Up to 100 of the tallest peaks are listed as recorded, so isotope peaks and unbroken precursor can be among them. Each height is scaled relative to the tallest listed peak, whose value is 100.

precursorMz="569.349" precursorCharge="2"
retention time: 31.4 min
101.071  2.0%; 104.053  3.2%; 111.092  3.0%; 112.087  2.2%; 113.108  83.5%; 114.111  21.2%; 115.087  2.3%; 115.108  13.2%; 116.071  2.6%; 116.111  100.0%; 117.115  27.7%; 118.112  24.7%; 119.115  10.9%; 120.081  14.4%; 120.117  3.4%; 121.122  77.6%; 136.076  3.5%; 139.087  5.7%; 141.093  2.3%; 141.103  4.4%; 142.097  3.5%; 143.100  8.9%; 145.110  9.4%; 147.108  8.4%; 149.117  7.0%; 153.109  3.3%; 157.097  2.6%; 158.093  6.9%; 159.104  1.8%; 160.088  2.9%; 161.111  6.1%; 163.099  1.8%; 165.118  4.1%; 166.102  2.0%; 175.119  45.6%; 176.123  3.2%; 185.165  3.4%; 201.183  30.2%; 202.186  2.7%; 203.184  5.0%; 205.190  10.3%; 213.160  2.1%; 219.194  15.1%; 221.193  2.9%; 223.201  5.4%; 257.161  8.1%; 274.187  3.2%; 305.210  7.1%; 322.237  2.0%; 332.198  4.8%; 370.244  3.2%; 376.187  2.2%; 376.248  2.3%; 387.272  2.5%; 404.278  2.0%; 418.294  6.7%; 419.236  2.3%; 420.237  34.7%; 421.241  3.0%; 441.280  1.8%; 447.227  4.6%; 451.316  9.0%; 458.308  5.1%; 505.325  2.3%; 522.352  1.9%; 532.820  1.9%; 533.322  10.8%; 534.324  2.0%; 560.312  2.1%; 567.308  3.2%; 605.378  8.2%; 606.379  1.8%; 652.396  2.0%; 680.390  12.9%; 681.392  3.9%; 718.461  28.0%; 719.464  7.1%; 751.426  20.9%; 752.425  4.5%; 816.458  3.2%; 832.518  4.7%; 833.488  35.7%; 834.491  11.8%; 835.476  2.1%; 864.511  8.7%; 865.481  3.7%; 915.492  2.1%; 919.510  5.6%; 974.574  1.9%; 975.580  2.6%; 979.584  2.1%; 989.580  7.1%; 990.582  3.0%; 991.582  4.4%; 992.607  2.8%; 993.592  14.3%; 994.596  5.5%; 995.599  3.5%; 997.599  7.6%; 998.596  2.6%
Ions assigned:
175.119	y1
274.187	y2
387.272	y3
458.308	y4
605.378	y5
718.461	y6
420.237	b1
533.322	b2
680.390	b3
751.426	b4
864.511	b5
158.093	y1-NH3
257.161	y2-NH3
370.244	y3-NH3
441.280	y4-NH3
505.325	a2
652.396	a3
332.198	internal IFA
112.087	immonium R-NH3
305.210	whole tag
113.108	tag reporter
114.111	tag reporter
115.108	tag reporter
116.111	tag reporter
117.115	tag reporter
118.112	tag reporter
119.115	tag reporter
120.117	tag reporter
121.122	tag reporter
176.123	y1 13C
421.241	b1 13C
534.324	b2 13C
606.379	y5 13C
681.392	b3 13C
719.464	y6 13C
752.425	b4 13C
Candidate peptides:
1. (itraq8)-DIFALVR	0.99
Molecular formula: C46[13C]7H88N13[15N]O13
Calculated monoisotopic mass: 1136.6860 Da
Bond coverage: 6 of 6
Protein: RAB39B, member RAS onco family (A0A3Q1F8X1)
Position in protein: 170-176

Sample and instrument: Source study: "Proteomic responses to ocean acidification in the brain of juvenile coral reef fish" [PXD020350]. Source organism: Acanthochromis polyacanthus. Sample conditions: material: whole brain; time: juvenile, 5 weeks old; extract: protein, tryptic peptides, SCX fractionated; mixed channels: control and elevated CO2 (short-term, long-term, inter-generational) for sensitive and tolerant parental phenotypes. Digest: trypsin. The measurements were made on Q Exactive HF.